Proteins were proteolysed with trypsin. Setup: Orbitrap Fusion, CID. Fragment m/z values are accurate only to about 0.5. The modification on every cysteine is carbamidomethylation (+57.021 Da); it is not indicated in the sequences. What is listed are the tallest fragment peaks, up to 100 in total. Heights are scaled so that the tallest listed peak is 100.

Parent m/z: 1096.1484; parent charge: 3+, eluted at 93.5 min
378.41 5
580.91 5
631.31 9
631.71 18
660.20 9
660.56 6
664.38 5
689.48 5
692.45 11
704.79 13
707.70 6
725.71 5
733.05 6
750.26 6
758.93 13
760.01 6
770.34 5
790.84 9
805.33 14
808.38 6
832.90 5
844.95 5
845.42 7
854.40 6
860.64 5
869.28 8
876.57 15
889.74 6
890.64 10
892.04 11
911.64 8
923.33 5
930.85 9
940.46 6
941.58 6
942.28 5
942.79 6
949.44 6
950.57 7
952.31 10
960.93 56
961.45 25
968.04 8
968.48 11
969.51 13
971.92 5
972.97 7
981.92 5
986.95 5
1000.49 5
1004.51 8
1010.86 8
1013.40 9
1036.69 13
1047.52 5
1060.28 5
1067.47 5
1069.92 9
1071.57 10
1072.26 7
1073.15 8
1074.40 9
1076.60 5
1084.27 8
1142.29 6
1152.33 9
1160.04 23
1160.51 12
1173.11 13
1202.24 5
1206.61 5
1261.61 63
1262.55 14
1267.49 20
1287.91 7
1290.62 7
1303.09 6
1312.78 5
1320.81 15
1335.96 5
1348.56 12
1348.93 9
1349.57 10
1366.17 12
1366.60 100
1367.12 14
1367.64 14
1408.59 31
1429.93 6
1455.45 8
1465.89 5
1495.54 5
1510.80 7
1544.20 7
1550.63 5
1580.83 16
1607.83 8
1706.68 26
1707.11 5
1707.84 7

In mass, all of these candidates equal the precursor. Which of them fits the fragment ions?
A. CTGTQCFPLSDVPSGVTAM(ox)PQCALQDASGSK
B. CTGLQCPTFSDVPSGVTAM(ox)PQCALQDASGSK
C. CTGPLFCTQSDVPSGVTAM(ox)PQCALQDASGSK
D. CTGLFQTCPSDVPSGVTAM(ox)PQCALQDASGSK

D. Per candidate, the matched b and y ions number 21 for A, 20 for B, 20 for C and 25 for D.

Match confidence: 0.99
Identified fragments:
378.41 → y4+
631.31 → y12++
692.45 → y7+
704.79 → y13++
790.84 → y15++
805.33 → y8+
808.38 → b7+
869.28 → y17++
876.57 → y9+
930.85 → b18-H2O++
960.93 → y19++
968.48 → b8+
1013.40 → b19++
1036.69 → y10+
1047.52 → b9-H2O+
1152.33 → b10+
1160.04 → y23++
1261.61 → y12+
1262.55 → y12+ 13C
1267.49 → b11+
1290.62 → y25++
1348.56 → b12-H2O+
1366.60 → b12+
1408.59 → y13+
1455.45 → b27++
1550.63 → b14+
1580.83 → y15+
1607.83 → b15+
1706.68 → b16+